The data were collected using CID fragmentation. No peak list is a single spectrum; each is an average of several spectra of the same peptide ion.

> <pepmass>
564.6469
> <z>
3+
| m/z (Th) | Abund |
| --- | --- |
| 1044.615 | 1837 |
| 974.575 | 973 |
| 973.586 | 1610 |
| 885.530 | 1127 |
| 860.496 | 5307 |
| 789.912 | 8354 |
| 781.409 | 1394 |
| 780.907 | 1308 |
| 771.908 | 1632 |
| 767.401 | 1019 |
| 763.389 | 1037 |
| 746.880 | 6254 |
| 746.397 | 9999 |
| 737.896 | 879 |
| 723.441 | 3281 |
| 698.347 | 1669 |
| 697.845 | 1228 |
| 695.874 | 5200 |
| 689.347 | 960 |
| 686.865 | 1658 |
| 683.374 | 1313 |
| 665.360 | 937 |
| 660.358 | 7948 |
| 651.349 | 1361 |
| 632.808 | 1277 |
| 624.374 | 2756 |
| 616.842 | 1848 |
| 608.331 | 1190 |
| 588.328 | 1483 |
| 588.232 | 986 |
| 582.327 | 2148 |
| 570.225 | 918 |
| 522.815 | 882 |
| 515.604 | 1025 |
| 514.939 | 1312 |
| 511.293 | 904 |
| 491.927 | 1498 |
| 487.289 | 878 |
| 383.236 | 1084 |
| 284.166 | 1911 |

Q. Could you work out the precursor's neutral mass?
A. 1690.919 Da, calculated as (m/z − 1.00728) × 3.

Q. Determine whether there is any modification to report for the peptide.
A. No modifications to list.

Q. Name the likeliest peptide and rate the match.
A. LSTASGMAIHVLQVHK
ID confidence: very high

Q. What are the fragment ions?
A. 284.17 is y_2; 383.24 is y_3; 511.29 is y_4; 624.37 is y_5; 723.44 is y_6; 860.50 is y_7; 973.59 is y_8; 487.29 is y_8^2; 1044.62 is y_9; 522.82 is y_9^2; 588.33 is y_10^2; 616.84 is y_11^2; 660.36 is y_12^2; 695.87 is y_13^2; 746.40 is y_14^2; 789.91 is y_15^2; 608.33 is y_11-NH3^2; 651.35 is y_12-H2O^2; 686.87 is y_13-H2O^2; 780.91 is y_15-H2O^2; 781.41 is y_15-NH3^2; 974.58 is y_8 13C

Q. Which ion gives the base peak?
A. m/z 746.397 is y_14^2: the last 14 residues (TASGMAIHVLQVHK), charge 2+.